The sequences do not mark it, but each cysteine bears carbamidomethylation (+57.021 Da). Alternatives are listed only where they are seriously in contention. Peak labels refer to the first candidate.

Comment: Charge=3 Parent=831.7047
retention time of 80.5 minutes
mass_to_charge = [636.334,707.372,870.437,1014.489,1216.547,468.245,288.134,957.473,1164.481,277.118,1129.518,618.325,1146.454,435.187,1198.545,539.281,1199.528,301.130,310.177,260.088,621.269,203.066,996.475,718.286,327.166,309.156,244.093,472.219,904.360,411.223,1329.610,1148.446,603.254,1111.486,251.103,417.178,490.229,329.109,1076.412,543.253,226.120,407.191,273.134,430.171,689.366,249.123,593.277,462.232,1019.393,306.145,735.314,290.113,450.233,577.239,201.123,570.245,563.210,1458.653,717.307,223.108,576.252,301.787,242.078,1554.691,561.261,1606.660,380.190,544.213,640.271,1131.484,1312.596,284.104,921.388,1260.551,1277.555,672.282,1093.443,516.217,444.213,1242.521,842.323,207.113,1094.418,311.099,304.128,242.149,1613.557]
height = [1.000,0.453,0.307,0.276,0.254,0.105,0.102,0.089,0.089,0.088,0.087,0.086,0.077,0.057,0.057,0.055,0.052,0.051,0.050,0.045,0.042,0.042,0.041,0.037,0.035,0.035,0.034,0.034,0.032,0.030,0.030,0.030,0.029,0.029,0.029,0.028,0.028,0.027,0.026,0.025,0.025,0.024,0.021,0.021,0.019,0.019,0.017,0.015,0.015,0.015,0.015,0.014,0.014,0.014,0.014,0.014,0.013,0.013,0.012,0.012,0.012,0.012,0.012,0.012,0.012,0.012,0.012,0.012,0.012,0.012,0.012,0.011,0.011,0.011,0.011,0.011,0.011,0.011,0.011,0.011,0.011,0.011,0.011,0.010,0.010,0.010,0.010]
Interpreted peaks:
310.18  y2 +YK
411.22  y3 +T
468.25  y4 +G
539.28  y5 +A
636.33  y6 +P
707.37  y7 +A
870.44  y8 +Y
957.47  y9 +S
1014.49  y10 +G
1129.52  y11 +D
1216.55  y12 +S
306.15  b3 +GTF
435.19  b4 +E
621.27  b5 +W
735.31  b6 +N
921.39  b7 +W
1093.44  b9 +DG
1164.48  b10 +A
1277.56  b11 +L
450.23  y4-H2O
618.33  y6-H2O
689.37  y7-H2O
996.48  y10-H2O
1198.55  y12-H2O
1199.53  y12-NH3
1312.60  y13-NH3
1554.69  y16-H2O
288.13  b3-H2O
417.18  b4-H2O
603.25  b5-H2O
717.31  b6-H2O
718.29  b6-NH3
904.36  b7-NH3
1019.39  b8-NH3
1076.41  b9-NH3
1146.45  b10-H2O
1260.55  b11-NH3
1606.66  b15-NH3
407.19  a4
201.12  LS internal
203.07  SD internal
223.11  SY-CO internal
226.12  PAG internal
242.08  SDG-H2O internal
242.15  GAL internal
244.09  DGA internal
249.12  TF internal
251.10  SY internal
260.09  SDG internal
273.13  WN-CO internal
277.12  FE internal
301.13  WN internal
327.17  PAGT internal
430.17  EWN internal
490.23  PAGTY internal
577.24  FEWN internal
Possible peptides:
- GTFEWNWDGALSDGSYAPAGTYK	99%
Elemental formula: C114H153N27O37 | Theoretical neutral mass: 2492.0921 Da | Share of listed intensity explained: 89% | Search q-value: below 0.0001 | From protein: Minor extracellular protease vpr (SMACR_06677, A0A8S8ZWB8) | Position in protein: 812-834 | Protein's organism: Sordaria macrospora

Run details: Species sampled: Sordaria macrospora. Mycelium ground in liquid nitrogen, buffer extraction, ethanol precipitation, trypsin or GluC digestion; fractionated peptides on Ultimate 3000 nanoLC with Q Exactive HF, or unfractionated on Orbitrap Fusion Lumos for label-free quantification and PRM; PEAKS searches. The sample: strain: R19027 (wild type); genotype: wild type; genome: PRJNA391581; material: mycelium; time: 7 days; medium: BMM liquid medium; method: trypsin digestion, pH 8. Digested with trypsin.